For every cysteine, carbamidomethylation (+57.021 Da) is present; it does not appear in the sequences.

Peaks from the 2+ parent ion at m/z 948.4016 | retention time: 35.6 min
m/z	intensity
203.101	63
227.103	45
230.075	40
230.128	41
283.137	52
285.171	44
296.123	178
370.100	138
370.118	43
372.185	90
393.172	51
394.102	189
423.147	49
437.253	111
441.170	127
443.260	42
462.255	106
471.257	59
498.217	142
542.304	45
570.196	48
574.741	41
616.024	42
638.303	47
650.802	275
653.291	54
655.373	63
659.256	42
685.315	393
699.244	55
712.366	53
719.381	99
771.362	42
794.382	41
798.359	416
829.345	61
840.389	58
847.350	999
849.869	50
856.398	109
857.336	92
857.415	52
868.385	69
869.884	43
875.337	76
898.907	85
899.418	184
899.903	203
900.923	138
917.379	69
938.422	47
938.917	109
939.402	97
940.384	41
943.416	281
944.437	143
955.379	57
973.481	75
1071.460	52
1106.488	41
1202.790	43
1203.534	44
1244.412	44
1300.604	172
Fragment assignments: 462.255 (y4) | 856.398 (y8) | 943.416 (y9 +S) | 1106.488 (y10 +Y) | 1203.534 (y11 +P) | 1300.604 (y12 +P) | 650.802 (y12++) | 847.350 (y15++ +PES(ph)) | 203.101 (b2 +TT) | 685.315 (y13-H3PO4++) | 798.359 (y15-H3PO4++) | 498.217 (b5-H3PO4) | 899.418 (parent-H3PO4++) | 939.402 (parent-H2O++) | 423.147 (int. GSYD)
Candidate peptides: {"TTPES(ph)PPYSSGSYDSIK": "probable"}
Calculated monoisotopic mass: 1894.7874 Da
Precursor error: +0.7 ppm
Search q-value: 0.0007
Protein's organism: Homo sapiens

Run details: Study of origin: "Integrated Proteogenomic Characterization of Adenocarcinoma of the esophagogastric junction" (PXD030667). The sample was sourced from Homo sapiens. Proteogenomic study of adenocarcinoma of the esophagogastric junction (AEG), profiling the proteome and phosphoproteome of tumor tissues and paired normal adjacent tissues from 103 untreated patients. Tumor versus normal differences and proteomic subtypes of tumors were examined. Cleaved with trypsin. Mass spectrometer: autoflex.